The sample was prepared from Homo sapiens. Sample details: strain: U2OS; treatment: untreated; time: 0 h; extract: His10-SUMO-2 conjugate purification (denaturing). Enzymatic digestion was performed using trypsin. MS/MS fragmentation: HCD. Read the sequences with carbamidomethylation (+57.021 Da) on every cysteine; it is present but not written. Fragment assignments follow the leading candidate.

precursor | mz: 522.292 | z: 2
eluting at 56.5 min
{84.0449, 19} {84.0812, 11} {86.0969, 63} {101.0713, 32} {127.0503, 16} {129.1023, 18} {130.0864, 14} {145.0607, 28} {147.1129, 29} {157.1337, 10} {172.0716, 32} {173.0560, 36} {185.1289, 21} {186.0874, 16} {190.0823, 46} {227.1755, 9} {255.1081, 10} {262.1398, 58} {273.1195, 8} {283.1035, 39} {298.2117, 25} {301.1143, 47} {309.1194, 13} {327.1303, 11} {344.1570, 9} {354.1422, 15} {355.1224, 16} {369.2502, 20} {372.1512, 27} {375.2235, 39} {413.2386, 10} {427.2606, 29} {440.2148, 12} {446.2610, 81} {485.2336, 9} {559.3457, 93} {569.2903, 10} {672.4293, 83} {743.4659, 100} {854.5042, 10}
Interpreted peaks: [(147.11, "y1"), (262.14, "y2"), (375.22, "y3"), (446.26, "y4"), (559.35, "y5"), (672.43, "y6"), (743.47, "y7"), (173.06, "b2"), (301.11, "b3"), (372.15, "b4"), (485.23, "b5"), (129.10, "y1-18"), (130.09, "y1-17"), (854.50, "y8-17"), (427.26, "y8-18^2"), (283.10, "b3-18"), (354.14, "b4-18"), (355.12, "b4-17"), (145.06, "a2"), (273.12, "a3"), (344.16, "a4"), (157.13, "internal AL-28"), (185.13, "internal AL"), (186.09, "internal GQ"), (227.18, "internal LL"), (298.21, "internal ALL"), (369.25, "internal ALLA"), (413.24, "internal LALD"), (84.04, "Imm-Q-17"), (84.08, "Imm-K-17"), (86.10, "Imm-L/I"), (101.07, "Imm-Q")]
Suggested sequence: N[Deamidated]GQALLALDK (fairly confident, 95%)
Mods: deamidation on N1; Monoisotopic mass: 1042.5659 Da; Backbone bonds with an ion: 8 of 9; Protein: Actin-binding LIM protein 1 (ABLIM1, O14639); Residues: 235-244; Organism: Homo sapiens; Observed mass: 1042.569 Da; Order not shown by the fragments: N1-G2